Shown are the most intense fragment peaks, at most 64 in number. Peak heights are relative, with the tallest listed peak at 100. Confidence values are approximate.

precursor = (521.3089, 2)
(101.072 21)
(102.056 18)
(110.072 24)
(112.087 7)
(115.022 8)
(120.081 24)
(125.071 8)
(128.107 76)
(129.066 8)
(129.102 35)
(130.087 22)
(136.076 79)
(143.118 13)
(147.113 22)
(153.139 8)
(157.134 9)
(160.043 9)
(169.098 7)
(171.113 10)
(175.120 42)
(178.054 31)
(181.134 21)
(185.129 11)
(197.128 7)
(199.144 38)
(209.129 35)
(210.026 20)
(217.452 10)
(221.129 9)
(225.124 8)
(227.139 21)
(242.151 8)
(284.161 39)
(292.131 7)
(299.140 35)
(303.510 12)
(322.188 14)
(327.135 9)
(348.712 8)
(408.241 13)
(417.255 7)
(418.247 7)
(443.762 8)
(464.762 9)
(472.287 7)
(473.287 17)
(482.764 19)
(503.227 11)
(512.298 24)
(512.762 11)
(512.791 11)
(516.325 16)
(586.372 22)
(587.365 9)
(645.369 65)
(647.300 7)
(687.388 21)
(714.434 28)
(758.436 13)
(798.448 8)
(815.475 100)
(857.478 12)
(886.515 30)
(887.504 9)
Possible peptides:
- [Acetyl]-LAGIEVNRK, probability 0.80
Precursor neutral mass: 1040.603 Da
Peak assignments:
* 147.113 = y1
* 417.255 = y3
* 516.325 = y4
* 645.369 = y5
* 815.475 = y7
* 408.241 = y7++
* 886.515 = y8
* 443.762 = y8++
* 227.139 = b2
* 284.161 = b3
* 129.102 = y1-H2O
* 130.087 = y1-NH3
* 798.448 = y7-NH3
* 209.129 = b2-H2O
* 128.107 = a1
* 199.144 = a2
* 512.298 = precursor-H2O++
* 512.791 = precursor-NH3++
* 101.072 = AG-CO internal
* 129.066 = AG internal
* 143.118 = GI-CO internal
* 171.113 = GI internal
* 242.151 = AGI internal
* 102.056 = E immonium
* 112.087 = R-NH3 immonium

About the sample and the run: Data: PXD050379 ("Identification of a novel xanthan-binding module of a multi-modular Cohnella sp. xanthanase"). The sample comes from Cohnella sp. Culture supernatants in LDS buffer, short NuPAGE run, in-gel trypsin digestion; nanoLC C18 110 min gradient on Q Exactive HF-X, positive DDA HCD; MaxQuant LFQ. Conditions of this sample: strain: 56 VKM B-36720; genome: JAZDQE000000000; material: culture supernatant (secretome); extract: in-gel tryptic digest. Proteolysis: trypsin. The method of fragmentation was HCD.